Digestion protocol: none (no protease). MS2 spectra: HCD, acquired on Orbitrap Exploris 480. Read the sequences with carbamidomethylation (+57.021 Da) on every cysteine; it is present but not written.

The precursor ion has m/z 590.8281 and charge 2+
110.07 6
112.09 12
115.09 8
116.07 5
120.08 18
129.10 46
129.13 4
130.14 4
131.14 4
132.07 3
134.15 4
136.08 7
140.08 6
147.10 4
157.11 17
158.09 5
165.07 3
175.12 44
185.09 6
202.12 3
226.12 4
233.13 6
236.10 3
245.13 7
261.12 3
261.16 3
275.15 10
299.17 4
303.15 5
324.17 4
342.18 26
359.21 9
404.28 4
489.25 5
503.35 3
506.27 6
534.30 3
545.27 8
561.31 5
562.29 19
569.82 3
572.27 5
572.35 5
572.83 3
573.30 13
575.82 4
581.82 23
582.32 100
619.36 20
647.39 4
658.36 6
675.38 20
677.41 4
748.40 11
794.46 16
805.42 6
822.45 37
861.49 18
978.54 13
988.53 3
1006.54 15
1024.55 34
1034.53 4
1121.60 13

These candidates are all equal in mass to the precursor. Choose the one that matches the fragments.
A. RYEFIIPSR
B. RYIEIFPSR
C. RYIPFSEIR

It is B, RYIEIFPSR. Tally of matched b and y ions: 6 for A, 11 for B and 5 for C.

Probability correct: 99%
Ions assigned:
- 112.09: imm R-NH3
- 120.08: imm F
- 136.08: imm Y
- 157.11: y1-H2O
- 158.09: y1-NH3
- 175.12: y1
- 185.09: int PS
- 245.13: y2-NH3
- 303.15: b2-NH3
- 342.18: y3-NH3
- 359.21: y3
- 489.25: y4-NH3
- 506.27: y4
- 534.30: a4
- 545.27: b4-NH3
- 562.29: b4
- 581.82: precursor-H2O++
- 582.32: precursor-NH3++
- 619.36: y5
- 647.39: a5
- 658.36: b5-NH3
- 675.38: b5
- 748.40: y6
- 794.46: a6
- 805.42: b6-NH3
- 822.45: b6
- 861.49: y7
- 978.54: a8
- 988.53: b8-H2O
- 1006.54: b8
- 1024.55: y8